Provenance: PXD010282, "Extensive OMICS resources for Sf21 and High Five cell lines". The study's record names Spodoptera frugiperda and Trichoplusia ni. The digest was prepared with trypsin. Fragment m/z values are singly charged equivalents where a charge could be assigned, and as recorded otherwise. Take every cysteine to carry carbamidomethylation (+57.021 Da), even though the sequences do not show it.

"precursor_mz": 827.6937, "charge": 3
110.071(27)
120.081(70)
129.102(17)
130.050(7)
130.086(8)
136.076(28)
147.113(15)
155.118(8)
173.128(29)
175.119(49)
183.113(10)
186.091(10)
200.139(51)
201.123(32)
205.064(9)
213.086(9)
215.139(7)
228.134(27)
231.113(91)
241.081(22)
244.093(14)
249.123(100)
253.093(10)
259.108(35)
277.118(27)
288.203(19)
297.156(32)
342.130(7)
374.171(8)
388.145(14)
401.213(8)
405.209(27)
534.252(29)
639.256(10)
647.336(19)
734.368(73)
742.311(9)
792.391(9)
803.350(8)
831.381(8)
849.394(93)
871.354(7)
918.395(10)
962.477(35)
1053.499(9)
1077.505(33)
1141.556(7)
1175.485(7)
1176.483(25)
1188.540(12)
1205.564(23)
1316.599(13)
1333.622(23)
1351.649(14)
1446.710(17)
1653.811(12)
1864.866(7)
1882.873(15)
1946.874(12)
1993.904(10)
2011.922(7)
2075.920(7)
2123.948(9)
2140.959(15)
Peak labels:
- 110.071: Imm-H
- 120.081: Imm-F
- 173.128: internal-SL-CO
- 175.119: y1
- 183.113: internal-SL-H2O
- 201.123: internal-SL
- 244.093: internal-QD
- 249.123: a2
- 253.093: internal-DH
- 259.108: b2-H2O
- 277.118: b2
- 405.209: y3
- 534.252: y4
- 647.336: y5
- 734.368: y6
- 792.391: y13(2+)
- 831.381: y7-H2O
- 849.394: y7
- 962.477: y8
- 1077.505: y9
- 1188.540: y10-NH3
- 1205.564: y10
- 1316.599: y11-NH3
- 1333.622: y11
- 1446.710: y12
- 1882.873: y16-CH4SO
- 1946.874: y16
- 2011.922: y17-CH4SO
- 2075.920: y17
- 2140.959: y18-CH4SO
Interpretation: EFEETM[+15.9949]DHLQQDIDSLETER
Assignment confidence: very high
Theoretical neutral mass: 2480.0649 Da
Bonds covered: 15 of 19
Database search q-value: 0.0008
Neutral mass: 2480.059 Da
Residues whose order the peaks leave open: E1-F2, T5-D7, T18-E19